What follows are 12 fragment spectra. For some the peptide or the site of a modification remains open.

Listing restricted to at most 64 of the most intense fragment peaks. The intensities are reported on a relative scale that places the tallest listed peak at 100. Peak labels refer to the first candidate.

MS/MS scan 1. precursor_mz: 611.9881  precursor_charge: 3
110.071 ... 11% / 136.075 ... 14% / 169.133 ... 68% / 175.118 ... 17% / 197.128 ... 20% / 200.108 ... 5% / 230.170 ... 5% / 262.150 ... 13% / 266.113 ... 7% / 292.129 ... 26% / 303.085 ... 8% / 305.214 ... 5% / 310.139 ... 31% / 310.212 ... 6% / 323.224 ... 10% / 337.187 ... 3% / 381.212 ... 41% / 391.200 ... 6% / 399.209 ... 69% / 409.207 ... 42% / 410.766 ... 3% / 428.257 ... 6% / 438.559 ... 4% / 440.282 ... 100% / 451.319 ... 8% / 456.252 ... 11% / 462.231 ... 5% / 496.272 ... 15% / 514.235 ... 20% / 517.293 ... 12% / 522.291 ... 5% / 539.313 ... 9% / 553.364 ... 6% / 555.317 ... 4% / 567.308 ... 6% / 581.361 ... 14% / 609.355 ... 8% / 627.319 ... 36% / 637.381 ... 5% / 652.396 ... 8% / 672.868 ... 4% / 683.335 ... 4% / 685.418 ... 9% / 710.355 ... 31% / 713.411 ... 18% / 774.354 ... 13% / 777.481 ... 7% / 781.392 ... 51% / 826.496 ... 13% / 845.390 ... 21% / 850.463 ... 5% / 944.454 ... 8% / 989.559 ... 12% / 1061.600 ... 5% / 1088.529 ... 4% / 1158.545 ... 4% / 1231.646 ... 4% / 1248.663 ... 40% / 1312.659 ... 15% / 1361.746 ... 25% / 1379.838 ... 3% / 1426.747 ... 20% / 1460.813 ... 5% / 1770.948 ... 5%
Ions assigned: 175.118: y1, 262.150: y2, 399.209: y3, 200.108: y3++, 514.235: y4, 627.319: y5, 774.354: y6, 845.390: y7, 517.293: b2, 713.411: b4, 826.496: b5, 989.559: b6, 710.355: y6-CH4SO, 781.392: y7-CH4SO, 944.454: y8-CH4SO, 685.418: a4, 310.212: int PVL, 110.071: Imm-H, 136.075: Imm-Y, 305.214: intact tag
Candidate sequences:
- [+304.2071]-Q[-17.0265]TPVLYAM[+15.9949]LDHSR (0.75)

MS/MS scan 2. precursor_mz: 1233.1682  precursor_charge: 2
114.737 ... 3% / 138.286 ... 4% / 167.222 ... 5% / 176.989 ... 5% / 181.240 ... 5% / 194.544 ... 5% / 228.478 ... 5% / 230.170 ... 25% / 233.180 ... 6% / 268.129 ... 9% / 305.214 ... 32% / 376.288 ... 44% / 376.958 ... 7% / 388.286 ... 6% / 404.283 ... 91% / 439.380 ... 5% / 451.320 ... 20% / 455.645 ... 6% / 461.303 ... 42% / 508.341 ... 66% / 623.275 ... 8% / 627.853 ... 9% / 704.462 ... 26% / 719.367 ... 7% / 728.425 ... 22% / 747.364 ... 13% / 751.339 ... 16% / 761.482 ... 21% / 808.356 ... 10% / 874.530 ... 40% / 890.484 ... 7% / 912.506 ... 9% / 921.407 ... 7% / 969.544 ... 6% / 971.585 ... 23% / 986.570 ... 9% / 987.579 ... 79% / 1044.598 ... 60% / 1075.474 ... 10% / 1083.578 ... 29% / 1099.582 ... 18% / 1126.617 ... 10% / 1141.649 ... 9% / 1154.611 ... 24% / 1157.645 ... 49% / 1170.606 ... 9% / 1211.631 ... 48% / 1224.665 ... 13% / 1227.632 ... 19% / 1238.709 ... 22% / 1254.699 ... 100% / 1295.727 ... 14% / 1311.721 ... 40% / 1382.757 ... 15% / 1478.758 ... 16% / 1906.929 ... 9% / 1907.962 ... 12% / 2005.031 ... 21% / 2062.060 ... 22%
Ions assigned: 451.320: y1, 508.341: y2, 704.462: y4, 761.482: y5, 874.530: y6, 987.579: y7, 1044.598: y8, 1157.645: y9, 1254.699: y10, 627.853: y10++, 1311.721: y11, 1382.757: y12, 1907.962: y18, 2005.031: y19, 2062.060: y20, 404.283: b1, 461.303: b2, 728.425: b5, 912.506: b7, 1083.578: b9, 1154.611: b10, 1211.631: b11, 1478.758: b14, 376.288: a1, 1126.617: a10, 268.129: int GPP[+15.9949], 305.214: intact tag
Candidate sequences:
- [+304.2071]-VGPP[+15.9949]GPSGNAGPP[+15.9949]GP[+15.9949]P[+15.9949]GPVGK[+304.2071] (0.65)

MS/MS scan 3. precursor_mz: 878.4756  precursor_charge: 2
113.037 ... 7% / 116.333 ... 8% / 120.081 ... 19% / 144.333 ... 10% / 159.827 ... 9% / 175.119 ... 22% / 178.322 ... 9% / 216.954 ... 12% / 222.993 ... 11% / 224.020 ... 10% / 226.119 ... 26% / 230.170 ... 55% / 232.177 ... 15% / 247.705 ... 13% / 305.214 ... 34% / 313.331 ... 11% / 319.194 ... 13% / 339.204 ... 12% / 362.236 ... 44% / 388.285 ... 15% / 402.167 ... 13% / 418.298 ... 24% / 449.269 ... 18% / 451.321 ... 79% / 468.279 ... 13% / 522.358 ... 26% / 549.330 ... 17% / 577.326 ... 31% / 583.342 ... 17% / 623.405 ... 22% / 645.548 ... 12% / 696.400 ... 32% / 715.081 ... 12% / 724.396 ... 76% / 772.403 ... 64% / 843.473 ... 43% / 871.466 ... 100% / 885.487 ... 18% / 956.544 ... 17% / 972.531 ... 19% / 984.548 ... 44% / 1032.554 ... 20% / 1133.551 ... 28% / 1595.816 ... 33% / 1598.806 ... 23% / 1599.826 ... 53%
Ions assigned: 451.321: y1, 522.358: y2, 623.405: y3, 772.403: y4, 885.487: y5, 1032.554: y6, 362.236: b1, 449.269: b2, 577.326: b3, 724.396: b4, 871.466: b5, 984.548: b6, 1133.551: b7, 549.330: a3, 696.400: a4, 843.473: a5, 120.081: Imm-F, 305.214: intact tag
Candidate sequences:
- [+304.2071]-GSQFFIC[+45.9877]TAK[+304.2071] (0.90)

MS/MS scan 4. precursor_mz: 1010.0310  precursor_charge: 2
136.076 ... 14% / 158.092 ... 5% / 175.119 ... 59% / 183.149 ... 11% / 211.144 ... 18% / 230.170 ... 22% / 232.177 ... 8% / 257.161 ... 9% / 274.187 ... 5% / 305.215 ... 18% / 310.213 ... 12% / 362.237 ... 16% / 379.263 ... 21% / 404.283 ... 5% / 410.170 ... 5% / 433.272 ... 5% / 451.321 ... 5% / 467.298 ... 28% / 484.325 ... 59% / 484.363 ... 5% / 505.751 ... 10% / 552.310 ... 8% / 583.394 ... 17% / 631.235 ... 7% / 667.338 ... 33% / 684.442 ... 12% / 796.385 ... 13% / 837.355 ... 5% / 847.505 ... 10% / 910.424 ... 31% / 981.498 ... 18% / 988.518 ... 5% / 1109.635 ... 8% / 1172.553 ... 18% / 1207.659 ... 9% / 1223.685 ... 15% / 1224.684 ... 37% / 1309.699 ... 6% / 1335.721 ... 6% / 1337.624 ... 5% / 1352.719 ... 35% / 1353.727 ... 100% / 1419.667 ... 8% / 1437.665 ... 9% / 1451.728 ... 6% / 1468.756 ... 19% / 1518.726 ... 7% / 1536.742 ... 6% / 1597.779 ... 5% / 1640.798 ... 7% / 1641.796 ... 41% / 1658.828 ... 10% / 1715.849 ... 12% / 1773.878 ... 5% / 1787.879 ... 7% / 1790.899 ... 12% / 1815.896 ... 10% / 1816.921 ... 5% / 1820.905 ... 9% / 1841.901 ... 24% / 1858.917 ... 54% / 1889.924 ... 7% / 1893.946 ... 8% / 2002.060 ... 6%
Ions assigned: 175.119: y1, 274.187: y2, 484.325: y4, 583.394: y5, 684.442: y6, 847.505: y7, 1109.635: y9, 1223.685: y10, 1352.719: y11, 362.237: b1, 552.310: b2, 667.338: b3, 796.385: b4, 910.424: b5, 1172.553: b7, 158.092: y1-NH3, 257.161: y2-NH3, 467.298: y4-NH3, 1640.798: y13-NH3, 183.149: int PL-CO, 211.144: int PL, 310.213: int VPL, 136.076: Imm-Y, 305.215: intact tag
Candidate sequences:
- [+304.2071]-GW[+3.9949]DENVYYTVPLVR (0.90)
Elemental formula: C87[13C]7H140N20[15N]2O27; Precursor mass error: +2.0 ppm; Bond coverage: 11 of 13; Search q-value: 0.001; Residues whose order the peaks leave open: V6-Y7, P11-L12

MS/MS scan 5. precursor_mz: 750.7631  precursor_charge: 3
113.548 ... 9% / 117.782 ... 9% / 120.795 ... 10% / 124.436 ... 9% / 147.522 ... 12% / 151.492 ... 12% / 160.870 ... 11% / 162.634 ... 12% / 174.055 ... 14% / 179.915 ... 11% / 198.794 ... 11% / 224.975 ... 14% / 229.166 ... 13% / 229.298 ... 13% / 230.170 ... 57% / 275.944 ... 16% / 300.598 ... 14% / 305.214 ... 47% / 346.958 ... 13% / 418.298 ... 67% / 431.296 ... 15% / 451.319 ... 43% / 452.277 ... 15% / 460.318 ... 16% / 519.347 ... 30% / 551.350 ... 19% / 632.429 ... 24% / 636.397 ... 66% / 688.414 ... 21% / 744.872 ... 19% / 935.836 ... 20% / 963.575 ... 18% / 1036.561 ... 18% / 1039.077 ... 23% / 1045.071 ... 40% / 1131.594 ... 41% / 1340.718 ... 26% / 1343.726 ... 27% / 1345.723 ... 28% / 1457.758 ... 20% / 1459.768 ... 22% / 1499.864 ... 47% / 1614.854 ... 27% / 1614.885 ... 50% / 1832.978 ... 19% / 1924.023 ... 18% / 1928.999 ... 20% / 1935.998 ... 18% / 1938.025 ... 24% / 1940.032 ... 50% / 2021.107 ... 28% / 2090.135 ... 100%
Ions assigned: 451.319: y1, 636.397: y4, 1131.594: y9, 1832.978: y14, 418.298: b1, 519.347: b2, 632.429: b3, 963.575: b5, 1499.864: b10, 1614.885: b11, 744.872: y11-NH3++, 305.214: intact tag
Candidate sequences:
- [+304.2071]-ITLLW[+31.9898]RPPADDGGAK[+304.2071] (0.85)
Elemental formula: C89[13C]14H166N22[15N]4O29; Precursor mass error: +0.4 ppm; Bond coverage: 8 of 14; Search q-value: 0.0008; Residues whose order the peaks leave open: L4-W5, P7-D10, G12-A14

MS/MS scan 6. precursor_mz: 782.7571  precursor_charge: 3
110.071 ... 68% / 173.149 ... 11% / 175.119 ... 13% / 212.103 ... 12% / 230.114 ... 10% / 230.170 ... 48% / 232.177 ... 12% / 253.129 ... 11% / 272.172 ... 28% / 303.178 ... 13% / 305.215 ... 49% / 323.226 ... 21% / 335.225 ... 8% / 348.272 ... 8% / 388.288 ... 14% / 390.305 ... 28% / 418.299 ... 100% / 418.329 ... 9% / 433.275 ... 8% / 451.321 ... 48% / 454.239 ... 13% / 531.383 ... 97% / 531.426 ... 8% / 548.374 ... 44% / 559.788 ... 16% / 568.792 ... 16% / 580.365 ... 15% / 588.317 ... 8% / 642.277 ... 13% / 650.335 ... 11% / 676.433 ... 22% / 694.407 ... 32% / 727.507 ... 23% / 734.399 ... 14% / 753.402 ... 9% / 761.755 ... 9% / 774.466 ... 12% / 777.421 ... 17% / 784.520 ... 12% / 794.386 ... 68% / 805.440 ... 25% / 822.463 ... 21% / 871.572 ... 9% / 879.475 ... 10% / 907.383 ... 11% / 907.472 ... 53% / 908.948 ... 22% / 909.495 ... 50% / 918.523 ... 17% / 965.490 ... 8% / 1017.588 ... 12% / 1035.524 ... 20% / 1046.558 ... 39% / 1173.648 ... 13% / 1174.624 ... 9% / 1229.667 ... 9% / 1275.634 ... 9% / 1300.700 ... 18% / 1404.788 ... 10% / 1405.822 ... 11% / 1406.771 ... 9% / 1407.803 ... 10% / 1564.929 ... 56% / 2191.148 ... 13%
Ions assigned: 451.321: y1, 580.365: y2, 694.407: y3, 822.463: y4, 909.495: y5, 1046.558: y6, 1174.624: y8, 418.299: b1, 531.383: b2, 727.507: b4, 784.520: b5, 871.572: b6, 1229.667: b10, 1300.700: b11, 805.440: y4-NH3, 390.305: a1, 110.071: Imm-H, 305.215: intact tag
Candidate sequences:
- [+304.2071]-LLPVGSADDGAHSQNEK[+304.2071] (0.99)
Elemental formula: C88[13C]14H166N24[15N]4O34; Precursor mass error: +1.0 ppm; Bond coverage: 13 of 16; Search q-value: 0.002; Termini: one end was not made by the enzyme; Residues whose order the peaks leave open: P3-V4, A7-D9

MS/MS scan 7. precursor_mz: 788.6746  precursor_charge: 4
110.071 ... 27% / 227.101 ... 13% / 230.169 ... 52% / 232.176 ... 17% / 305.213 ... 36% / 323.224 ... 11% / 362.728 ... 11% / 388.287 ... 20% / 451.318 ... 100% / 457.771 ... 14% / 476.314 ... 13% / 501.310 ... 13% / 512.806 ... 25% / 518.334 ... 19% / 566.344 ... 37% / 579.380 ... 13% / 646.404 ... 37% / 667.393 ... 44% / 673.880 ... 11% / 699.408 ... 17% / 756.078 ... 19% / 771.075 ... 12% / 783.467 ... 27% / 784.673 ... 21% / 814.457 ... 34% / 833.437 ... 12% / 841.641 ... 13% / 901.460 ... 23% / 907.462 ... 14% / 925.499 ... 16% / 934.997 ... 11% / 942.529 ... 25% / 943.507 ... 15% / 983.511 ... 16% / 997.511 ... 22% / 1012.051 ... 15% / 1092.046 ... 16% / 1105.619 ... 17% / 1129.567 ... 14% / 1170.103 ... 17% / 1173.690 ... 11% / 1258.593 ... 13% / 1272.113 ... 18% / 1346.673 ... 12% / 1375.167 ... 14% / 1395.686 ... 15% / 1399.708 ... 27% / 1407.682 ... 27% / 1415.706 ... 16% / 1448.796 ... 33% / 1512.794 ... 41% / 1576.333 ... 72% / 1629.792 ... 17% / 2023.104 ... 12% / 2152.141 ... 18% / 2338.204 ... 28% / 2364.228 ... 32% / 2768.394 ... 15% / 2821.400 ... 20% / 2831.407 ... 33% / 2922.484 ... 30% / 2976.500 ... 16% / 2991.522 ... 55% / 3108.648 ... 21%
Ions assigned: 451.318: y1, 566.344: y2, 667.393: y3, 814.457: y4, 943.507: y5, 1129.567: y7, 1258.593: y8, 1170.103: y14++, 518.334: b2, 942.529: b6, 2023.104: b12, 1012.051: b12++, 2152.141: b13, 2338.204: b15, 501.310: b2-NH3, 699.408: b4-NH3, 925.499: b6-NH3, 1576.333: parent++, 305.213: intact tag
Candidate sequences:
- [+304.2071]-GRPTPEITW[+31.9898]SK[+304.2071]EEGEFTDK[+304.2071] (0.85)
Elemental formula: C121[13C]21H222N28[15N]6O45; Precursor mass error: +1.2 ppm; Bond coverage: 11 of 18; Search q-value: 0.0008; Residues whose order the peaks leave open: G1-R2, P3-P5, I7-K11

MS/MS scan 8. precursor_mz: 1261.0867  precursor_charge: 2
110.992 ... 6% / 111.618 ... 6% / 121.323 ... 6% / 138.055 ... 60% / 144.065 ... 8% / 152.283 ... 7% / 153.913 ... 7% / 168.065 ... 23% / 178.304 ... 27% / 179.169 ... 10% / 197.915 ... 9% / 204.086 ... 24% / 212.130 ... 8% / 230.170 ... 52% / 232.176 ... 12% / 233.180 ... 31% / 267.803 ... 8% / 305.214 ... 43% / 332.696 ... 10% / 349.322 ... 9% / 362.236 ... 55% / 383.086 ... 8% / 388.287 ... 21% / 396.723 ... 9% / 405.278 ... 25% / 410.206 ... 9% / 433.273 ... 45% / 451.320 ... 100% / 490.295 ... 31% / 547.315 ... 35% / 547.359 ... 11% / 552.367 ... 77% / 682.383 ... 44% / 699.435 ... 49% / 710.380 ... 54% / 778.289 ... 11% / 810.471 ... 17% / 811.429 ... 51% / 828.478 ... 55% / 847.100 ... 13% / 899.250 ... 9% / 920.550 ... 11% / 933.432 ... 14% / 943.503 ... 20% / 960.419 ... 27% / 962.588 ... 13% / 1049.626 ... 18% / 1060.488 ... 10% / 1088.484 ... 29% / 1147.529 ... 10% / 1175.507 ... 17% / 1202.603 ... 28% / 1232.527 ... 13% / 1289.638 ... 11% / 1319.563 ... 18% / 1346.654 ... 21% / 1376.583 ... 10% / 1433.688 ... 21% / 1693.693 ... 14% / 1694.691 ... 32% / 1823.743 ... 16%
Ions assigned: 451.320: y1, 552.367: y2, 699.435: y3, 828.478: y4, 943.503: y5, 1202.603: y7, 1289.638: y8, 1346.654: y9, 1433.688: y10, 362.236: b1, 433.273: b2, 490.295: b3, 547.315: b4, 710.380: b5, 811.429: b6, 960.419: b7, 1088.484: b8, 1175.507: b9, 1232.527: b10, 1319.563: b11, 1376.583: b12, 1693.693: b14, 810.471: y4-H2O, 405.278: a2, 682.383: a5, 1060.488: a8, 305.214: intact tag
Candidate sequences:
- [+304.2071]-GAGGYTC[+45.9877]QSGSGW[+15.9949]DEFTK[+304.2071] (0.40)

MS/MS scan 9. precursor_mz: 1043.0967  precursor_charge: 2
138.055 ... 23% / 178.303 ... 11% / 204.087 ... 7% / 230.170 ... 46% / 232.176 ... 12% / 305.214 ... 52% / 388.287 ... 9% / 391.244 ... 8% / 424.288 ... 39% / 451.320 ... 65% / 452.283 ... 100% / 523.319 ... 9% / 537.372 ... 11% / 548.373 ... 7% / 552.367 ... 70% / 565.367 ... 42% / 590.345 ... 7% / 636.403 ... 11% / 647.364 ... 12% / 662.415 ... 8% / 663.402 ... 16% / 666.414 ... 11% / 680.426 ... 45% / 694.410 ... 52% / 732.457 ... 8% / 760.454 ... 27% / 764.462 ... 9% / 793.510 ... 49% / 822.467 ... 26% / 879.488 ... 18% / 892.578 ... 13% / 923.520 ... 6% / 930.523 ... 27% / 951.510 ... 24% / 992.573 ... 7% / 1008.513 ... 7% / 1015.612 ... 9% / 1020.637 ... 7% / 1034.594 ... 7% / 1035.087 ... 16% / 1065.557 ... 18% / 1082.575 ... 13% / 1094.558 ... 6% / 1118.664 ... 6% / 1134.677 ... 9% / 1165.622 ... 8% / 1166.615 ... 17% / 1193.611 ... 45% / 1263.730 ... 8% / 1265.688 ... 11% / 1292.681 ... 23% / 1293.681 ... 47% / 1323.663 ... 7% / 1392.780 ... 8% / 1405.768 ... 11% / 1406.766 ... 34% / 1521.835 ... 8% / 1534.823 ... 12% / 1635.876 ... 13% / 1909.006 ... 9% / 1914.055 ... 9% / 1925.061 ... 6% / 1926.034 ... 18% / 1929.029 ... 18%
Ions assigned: 451.320: y1, 552.367: y2, 680.426: y3, 793.510: y4, 892.578: y5, 1020.637: y6, 1134.677: y7, 1263.730: y8, 452.283: b1, 565.367: b2, 694.410: b3, 822.467: b4, 951.510: b5, 1065.557: b6, 1193.611: b7, 1292.681: b8, 1405.768: b9, 662.415: y3-H2O, 663.402: y3-NH3, 424.288: a1, 537.372: a2, 666.414: a3, 923.520: a5, 1165.622: a7, 305.214: intact tag
Candidate sequences:
- [+304.2071]-FLEQQ[+0.9840]NQVLQTK[+304.2071] (0.98)
Elemental formula: C81[13C]14H155N19[15N]4O28; Precursor mass error: +1.2 ppm; Bond coverage: 11 of 11; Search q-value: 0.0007; Residues whose order the peaks leave open: none

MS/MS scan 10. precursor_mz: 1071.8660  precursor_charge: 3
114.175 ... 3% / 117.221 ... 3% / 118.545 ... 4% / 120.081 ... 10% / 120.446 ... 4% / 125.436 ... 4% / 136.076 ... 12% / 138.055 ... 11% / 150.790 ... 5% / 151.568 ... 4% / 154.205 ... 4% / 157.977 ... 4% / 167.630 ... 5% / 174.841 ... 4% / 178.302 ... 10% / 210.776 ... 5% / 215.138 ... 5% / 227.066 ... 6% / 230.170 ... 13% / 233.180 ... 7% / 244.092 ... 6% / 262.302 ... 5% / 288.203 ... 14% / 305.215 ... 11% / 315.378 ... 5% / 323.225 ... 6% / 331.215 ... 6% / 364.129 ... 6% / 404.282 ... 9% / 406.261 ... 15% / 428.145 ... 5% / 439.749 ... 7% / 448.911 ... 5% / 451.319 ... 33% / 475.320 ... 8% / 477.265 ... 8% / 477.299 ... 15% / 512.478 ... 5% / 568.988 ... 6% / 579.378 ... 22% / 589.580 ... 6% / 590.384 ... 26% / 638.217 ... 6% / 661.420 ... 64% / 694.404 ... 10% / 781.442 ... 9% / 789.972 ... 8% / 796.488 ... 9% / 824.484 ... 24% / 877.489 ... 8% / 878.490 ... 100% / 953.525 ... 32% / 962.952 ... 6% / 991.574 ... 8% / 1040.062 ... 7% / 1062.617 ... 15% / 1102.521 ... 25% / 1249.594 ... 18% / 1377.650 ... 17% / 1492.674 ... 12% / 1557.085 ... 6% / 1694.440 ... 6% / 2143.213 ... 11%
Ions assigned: 451.319: y1, 579.378: y2, 694.404: y3, 781.442: y4, 878.490: y5, 439.749: y5++, 991.574: y6, 1062.617: y7, 406.261: b1, 477.299: b2, 590.384: b3, 661.420: b4, 824.484: b5, 953.525: b6, 1102.521: b7, 1249.594: b8, 1377.650: b9, 1492.674: b10, 796.488: a5, 215.138: int TL, 244.092: int QD, 120.081: Imm-F, 136.076: Imm-Y, 305.215: intact tag
Candidate sequences:
- [+304.2071]-TALAYEC[+45.9877]FQDQDNSTLALPSDQK[+304.2071] isolated at M+1 (0.90)

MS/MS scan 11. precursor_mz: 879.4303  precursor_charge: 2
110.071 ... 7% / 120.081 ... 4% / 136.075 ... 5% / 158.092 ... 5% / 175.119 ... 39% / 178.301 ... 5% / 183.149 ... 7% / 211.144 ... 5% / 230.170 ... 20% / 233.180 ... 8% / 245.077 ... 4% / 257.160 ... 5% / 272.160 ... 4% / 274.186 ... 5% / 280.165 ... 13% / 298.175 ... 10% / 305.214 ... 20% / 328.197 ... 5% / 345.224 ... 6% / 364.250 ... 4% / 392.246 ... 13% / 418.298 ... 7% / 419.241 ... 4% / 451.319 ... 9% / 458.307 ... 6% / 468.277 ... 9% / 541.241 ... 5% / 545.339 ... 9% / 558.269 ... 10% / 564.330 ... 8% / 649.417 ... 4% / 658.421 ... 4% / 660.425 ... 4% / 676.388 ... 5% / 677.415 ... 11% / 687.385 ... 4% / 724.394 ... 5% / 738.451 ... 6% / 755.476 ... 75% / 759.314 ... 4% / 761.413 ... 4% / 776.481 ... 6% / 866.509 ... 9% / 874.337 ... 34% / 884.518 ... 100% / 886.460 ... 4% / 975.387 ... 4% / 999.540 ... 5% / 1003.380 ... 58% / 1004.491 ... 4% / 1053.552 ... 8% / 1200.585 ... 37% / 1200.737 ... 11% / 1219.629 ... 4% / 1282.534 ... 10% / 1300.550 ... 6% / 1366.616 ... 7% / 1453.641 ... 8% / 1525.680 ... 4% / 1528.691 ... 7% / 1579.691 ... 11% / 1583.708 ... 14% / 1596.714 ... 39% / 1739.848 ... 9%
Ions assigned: 175.119: y1, 274.186: y2, 345.224: y3, 458.307: y4, 545.339: y5, 658.421: y6, 755.476: y7, 884.518: y8, 999.540: y9, 1366.616: y11, 392.246: b1, 541.241: b2, 759.314: b3, 874.337: b4, 1003.380: b5, 1300.550: b8, 158.092: y1-NH3, 257.160: y2-NH3, 328.197: y3-NH3, 738.451: y7-NH3, 866.509: y8-H2O, 1200.585: y10-NH3, 1282.534: b8-H2O, 364.250: a1, 975.387: a5, 183.149: int PL-CO, 211.144: int PL, 245.077: int DE, 272.160: int SIA, 280.165: int PLS-H2O, 298.175: int PLS, 305.214: intact tag
Candidate sequences:
- [+304.2071]-SC[+45.9877]W[+31.9898]DEPLSIAVR (0.40)

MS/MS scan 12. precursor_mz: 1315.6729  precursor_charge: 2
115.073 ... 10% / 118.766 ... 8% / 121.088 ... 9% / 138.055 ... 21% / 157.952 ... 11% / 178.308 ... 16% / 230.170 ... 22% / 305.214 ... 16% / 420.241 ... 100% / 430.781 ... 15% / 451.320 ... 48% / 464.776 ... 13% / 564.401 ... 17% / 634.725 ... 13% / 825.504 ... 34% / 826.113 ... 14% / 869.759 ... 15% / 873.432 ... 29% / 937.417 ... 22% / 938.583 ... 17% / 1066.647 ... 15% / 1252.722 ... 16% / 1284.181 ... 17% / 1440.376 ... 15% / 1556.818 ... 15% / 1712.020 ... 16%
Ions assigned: 451.320: y1, 564.401: y2, 825.504: y5, 938.583: y6, 1066.647: y7, 1252.722: y8, 420.241: b1, 937.417: b6, 873.432: b6-CH4SO, 305.214: intact tag
Candidate sequences:
- [+304.2071]-DPTGM[+15.9949]DPDDIWQLSSSLK[+304.2071] isolated at M+1 (0.75)
- [+304.2071]-DP[+15.9949]TGMDPDDIWQLSSSLK[+304.2071] isolated at M+1 (0.15)

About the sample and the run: Sample source (organism): Mus musculus. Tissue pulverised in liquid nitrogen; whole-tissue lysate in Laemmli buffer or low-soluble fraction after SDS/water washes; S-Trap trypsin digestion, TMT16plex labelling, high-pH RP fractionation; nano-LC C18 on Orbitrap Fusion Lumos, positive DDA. The digestion used trypsin. MS instrument: Orbitrap Fusion Lumos.